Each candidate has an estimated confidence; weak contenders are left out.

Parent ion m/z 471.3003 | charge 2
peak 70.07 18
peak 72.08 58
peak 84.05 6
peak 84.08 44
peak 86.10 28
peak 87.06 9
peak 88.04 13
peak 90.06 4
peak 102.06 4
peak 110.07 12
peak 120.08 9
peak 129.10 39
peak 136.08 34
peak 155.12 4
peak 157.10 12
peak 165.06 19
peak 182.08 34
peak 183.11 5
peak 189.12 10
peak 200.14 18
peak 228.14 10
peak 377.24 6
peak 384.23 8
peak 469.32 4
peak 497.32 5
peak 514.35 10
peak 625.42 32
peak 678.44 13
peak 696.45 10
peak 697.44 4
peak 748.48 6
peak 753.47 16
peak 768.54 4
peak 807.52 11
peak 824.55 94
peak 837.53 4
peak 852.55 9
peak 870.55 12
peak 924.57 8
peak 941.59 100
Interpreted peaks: 90.06: y1 +A | 189.12: y2 +V | 228.14: b2 +NL | 384.23: b3 +R | 497.32: b4 +L | 625.42: b5 +K | 696.45: b6 +A | 753.47: b7 +G | 377.24: b7^2+ | 852.55: b8 +V | 697.44: y7-NH3 | 678.44: b6-H2O | 87.06: a1 | 200.14: a2 | 824.55: a8 | 941.59: p | 72.08: V immonium | 84.08: K-NH3 immonium | 86.10: L/I immonium
Candidate: NLRLKAGVA (almost certain, 99%)
Precursor mass error: +4.5 ppm
Cleavages seen: 7 of 8
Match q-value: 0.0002
Protein match: Plectin (PLEC, Q15149)
Order not shown by the fragments: N1-L2

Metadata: The sample is from Homo sapiens. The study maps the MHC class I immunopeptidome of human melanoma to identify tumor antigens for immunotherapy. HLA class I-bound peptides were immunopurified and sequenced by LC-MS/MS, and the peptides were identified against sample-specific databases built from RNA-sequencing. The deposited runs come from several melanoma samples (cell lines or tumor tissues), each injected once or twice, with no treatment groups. Conditions of this sample: extract: MHC class I immunoprecipitated peptides. Digestion protocol: none (no protease). Spectra from orbitrap.